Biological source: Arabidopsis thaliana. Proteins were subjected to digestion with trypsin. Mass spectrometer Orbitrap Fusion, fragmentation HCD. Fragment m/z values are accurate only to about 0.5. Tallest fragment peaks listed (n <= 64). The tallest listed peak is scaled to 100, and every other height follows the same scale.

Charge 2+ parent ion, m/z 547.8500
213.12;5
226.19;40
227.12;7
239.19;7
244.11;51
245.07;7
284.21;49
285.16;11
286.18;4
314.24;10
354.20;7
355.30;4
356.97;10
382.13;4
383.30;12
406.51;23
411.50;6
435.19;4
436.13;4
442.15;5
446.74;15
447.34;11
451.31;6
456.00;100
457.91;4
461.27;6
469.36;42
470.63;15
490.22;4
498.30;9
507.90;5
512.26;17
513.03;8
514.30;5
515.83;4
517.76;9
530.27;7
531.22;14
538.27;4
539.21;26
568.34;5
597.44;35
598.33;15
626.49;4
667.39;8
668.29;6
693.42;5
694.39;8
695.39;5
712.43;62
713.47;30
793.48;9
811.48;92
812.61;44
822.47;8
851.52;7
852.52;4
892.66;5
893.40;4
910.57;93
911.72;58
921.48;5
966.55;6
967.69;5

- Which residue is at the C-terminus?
  Lysine, symbol K.

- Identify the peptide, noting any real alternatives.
  AIVVDKPKPK
ID confidence: near certain
Also possible: n/a

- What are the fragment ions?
  - 226.19: y2-18
- 244.11: y2
- 284.21: b3
- 356.97: y6^2+
- 383.30: b4
- 406.51: y7^2+
- 446.74: y8-18^2+
- 451.31: y4-18
- 456.00: y8^2+
- 469.36: y4
- 498.30: b5
- 512.26: y9^2+
- 597.44: y5
- 598.33: y5 isotope
- 626.49: b6
- 694.39: y6-18
- 712.43: y6
- 713.47: y6 isotope
- 793.48: y7-18
- 811.48: y7
- 812.61: y7 isotope
- 851.52: b8
- 852.52: b8 isotope
- 892.66: y8-18
- 910.57: y8
- 911.72: y8 isotope

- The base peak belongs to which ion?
  Assignment for m/z 456.00: y8^2+, i.e. the last 8 residues (VVDKPKPK), charge 2+.

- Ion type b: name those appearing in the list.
  b3, b4, b5, b6 and b8.

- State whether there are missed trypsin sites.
  None present.

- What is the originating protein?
  Chaperonin 60 subunit alpha 1, chloroplastic (CPN60A1, P21238), residues 565 to 574; it is shared, with other genes numbering 2.